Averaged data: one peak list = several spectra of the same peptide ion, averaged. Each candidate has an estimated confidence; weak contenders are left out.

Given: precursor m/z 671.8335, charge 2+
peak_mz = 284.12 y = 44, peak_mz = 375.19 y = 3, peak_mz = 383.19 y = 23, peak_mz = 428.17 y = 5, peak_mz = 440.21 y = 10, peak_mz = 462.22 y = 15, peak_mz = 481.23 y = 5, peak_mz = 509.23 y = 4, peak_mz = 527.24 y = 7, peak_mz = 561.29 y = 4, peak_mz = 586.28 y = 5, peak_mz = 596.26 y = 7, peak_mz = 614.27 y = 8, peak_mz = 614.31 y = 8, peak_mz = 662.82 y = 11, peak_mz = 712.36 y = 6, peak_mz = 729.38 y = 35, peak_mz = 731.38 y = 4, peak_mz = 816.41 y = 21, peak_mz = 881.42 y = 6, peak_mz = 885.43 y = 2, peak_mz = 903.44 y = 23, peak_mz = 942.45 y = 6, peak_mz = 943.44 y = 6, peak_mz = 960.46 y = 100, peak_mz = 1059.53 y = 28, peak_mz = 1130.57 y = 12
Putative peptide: DPAVGSSPAVSNNK
Confidence: 99%
Not ruled out: none
PTMs: none | Elemental formula: C55H91N17O22 | Theoretical neutral mass: 1341.6525 Da | Intensity explained: 95%
Peak labels: 375.19 y3; 462.22 y4; 561.29 y5; 729.38 y7; 816.41 y8; 903.44 y9; 960.46 y10; 1059.53 y11; 1130.57 y12; 614.31 y13 2+; 284.12 b3; 383.19 b4; 440.21 b5; 527.24 b6; 614.27 b7; 881.42 b10; 885.43 y9-H2O; 942.45 y10-H2O; 943.44 y10-NH3; 509.23 b6-H2O; 596.26 b7-H2O; 586.28 a7; 662.82 precursor-H2O 2+

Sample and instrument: Taxonomy: Zea mays. The fragmentation method was CID.